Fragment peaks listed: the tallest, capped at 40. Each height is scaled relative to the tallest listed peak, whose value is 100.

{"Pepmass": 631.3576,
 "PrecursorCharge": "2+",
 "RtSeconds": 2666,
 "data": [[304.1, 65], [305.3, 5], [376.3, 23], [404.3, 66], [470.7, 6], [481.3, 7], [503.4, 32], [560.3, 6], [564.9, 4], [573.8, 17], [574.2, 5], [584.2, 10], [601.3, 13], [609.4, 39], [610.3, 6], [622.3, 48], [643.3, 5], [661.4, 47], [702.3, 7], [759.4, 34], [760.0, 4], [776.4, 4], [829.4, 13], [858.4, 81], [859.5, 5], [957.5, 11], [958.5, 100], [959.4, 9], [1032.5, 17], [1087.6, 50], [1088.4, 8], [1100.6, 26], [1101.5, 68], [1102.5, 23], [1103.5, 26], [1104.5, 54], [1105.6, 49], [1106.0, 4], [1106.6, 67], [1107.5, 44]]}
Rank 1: (+304.21)-VVGTPAEER
Estimated probability: 99%
Other contenders: none
Theoretical neutral mass: 1260.6999 Da
Mass error: +0.6 ppm
Explained intensity: 56%
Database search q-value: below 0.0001
Organism: Streptomyces formicae
Peak assignments: {"y2": 304.1, "a1": 376.3, "b1": 404.3, "b2": 503.4, "b3": 560.3, "y5-NH3": 584.2, "y5": 601.3, "precursor-H2O++": 622.3, "b4-H2O": 643.3, "b4": 661.4, "y6": 702.3, "y7": 759.4, "b6": 829.4, "y8": 858.4, "y8 iso1": 859.5, "b7": 958.5, "b7 iso1": 959.4, "b8": 1087.6, "b8 iso1": 1088.4}

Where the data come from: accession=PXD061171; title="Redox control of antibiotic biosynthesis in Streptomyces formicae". Taxonomy: Streptomyces formicae. Sample conditions: material: whole-cell biomass; medium: SFM agar; time: 5 days growth. For digestion, trypsin was used. The measurements used Orbitrap Eclipse as the mass spectrometer and CID for fragmentation. MS2 resolution: low (0.5 m/z tolerance).